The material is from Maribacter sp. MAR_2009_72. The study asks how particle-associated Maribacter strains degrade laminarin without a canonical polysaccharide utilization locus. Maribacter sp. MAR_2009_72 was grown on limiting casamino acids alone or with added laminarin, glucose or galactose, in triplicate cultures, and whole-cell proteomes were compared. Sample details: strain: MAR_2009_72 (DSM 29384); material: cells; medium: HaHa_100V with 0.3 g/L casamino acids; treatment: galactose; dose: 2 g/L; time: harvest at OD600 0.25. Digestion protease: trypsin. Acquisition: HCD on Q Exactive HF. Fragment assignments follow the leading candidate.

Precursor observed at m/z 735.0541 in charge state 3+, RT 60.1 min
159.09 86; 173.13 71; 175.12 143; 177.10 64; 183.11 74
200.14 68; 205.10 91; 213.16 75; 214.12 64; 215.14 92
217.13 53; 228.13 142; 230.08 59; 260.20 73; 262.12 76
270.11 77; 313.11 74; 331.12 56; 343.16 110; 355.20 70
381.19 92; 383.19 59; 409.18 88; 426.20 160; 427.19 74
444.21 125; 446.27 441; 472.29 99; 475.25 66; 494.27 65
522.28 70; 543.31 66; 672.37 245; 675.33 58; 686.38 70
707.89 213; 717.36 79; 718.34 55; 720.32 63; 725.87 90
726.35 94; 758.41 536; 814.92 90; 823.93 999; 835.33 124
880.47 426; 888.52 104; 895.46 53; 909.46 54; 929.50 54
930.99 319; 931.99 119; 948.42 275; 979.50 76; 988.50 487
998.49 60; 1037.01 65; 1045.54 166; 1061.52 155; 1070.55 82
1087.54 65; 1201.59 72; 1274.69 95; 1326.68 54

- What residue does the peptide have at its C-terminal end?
  R (arginine).

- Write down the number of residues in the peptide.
  Residues: 20.

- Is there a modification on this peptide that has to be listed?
  No, none.

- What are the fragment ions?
  175.12 y1 +R, 446.27 y4 +GIT, 472.29 y8^2, 672.37 y12^2, 707.89 y13^2 +A, 758.41 y14^2 +T, 823.93 y15^2 +M, 880.47 y16^2 +L, 930.99 y17^2 +T, 988.50 y18^2 +D, 1045.54 y19^2 +N, 228.13 b2 +IN, 343.16 b3 +D, 444.21 b4 +T, 979.50 y18-H2O^2, 1037.01 y19-NH3^2, 426.20 b4-H2O, 427.19 b4-NH3, 200.14 a2, 215.14 internal TL, 230.08 internal ND, 313.11 internal NDT-H2O, 331.12 internal NDT

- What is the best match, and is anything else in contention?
  * INDTLMTAPTSDRILDGITR	0.99

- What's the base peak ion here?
  The signal at m/z 823.93 is annotated y15^2: the last 15 residues (MTAPTSDRILDGITR), charge 2+.

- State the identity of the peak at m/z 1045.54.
  The peak at m/z 1045.54 is y19^2: the last 19 residues (NDTLMTAPTSDRILDGITR), charge 2+.

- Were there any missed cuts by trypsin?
  1, after R13.